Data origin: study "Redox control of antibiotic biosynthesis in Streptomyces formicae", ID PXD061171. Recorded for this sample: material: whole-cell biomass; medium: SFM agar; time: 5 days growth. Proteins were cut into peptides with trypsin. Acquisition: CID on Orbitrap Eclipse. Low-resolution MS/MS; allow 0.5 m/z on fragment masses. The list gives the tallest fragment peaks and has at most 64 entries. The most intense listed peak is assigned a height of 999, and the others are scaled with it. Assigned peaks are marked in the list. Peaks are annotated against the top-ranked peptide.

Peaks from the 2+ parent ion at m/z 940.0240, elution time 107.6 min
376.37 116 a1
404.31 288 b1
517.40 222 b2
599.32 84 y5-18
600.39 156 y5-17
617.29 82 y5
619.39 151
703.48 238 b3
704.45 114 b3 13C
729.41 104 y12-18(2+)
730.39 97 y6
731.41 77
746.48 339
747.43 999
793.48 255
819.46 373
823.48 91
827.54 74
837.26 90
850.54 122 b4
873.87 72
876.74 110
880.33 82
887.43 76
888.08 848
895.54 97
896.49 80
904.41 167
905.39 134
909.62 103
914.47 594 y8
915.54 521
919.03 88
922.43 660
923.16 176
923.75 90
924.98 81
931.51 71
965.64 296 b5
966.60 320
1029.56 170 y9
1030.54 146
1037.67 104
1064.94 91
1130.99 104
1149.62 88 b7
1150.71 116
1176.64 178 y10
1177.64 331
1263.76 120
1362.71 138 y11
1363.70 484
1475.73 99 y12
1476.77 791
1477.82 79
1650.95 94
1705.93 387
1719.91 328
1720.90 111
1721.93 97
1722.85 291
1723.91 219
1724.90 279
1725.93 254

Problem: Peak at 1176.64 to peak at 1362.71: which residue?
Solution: The difference is 186.07, which corresponds to tryptophan (W), residue mass 186.08.

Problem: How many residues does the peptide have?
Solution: Its length is 13 residues.

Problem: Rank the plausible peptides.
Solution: (tmtpro)-VLWFDALINNVDR, probability 99%